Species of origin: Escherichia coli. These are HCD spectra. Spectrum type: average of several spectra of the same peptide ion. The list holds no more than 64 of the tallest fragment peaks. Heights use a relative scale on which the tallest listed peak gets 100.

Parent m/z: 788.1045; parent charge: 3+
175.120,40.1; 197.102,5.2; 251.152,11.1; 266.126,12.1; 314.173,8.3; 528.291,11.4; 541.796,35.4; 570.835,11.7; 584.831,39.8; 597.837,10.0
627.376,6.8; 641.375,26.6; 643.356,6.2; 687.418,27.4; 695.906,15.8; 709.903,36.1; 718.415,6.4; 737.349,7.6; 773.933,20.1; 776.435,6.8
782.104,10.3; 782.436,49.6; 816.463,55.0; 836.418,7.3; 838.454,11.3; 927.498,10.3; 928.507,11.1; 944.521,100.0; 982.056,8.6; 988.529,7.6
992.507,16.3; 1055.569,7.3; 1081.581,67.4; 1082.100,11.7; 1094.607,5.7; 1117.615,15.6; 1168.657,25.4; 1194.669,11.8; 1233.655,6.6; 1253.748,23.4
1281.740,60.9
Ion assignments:
y1	175.120
y6	687.418
y7	816.463
y8	944.521
y9	1081.581
y10	1194.669
y10^2	597.837
y13^2	776.435
y17^2	982.056
y19^2	1082.100
y20^2	1117.615
b6	643.356
b10	1055.569
b10^2	528.291
b11	1168.657
b11^2	584.831
b12	1281.740
b12^2	641.375
b13^2	709.903
b14^2	773.933
b15^2	838.454
b18^2	988.529
b20^2	1094.607
y8-NH3	927.498
a12	1253.748
prec-H2O^3	782.104
prec-NH3^3	782.436
int IH	251.152
int HQ	266.126
y8-NH3 M+1	928.507
Peptide matches:
#1 KAAESRPAPFLIHQESNVIVR | confident, 99%
Modifications: none
Calculated monoisotopic mass: 2361.2917 Da
Share of listed intensity explained: 85%
Cleavages seen: 13 of 20
Source protein: Ribonuclease E (rne, P21513)
Species: Escherichia coli
Residues whose order the peaks leave open: A3-E4, S5-R6, P7-A8, P9-F10, S16-V18, I19-V20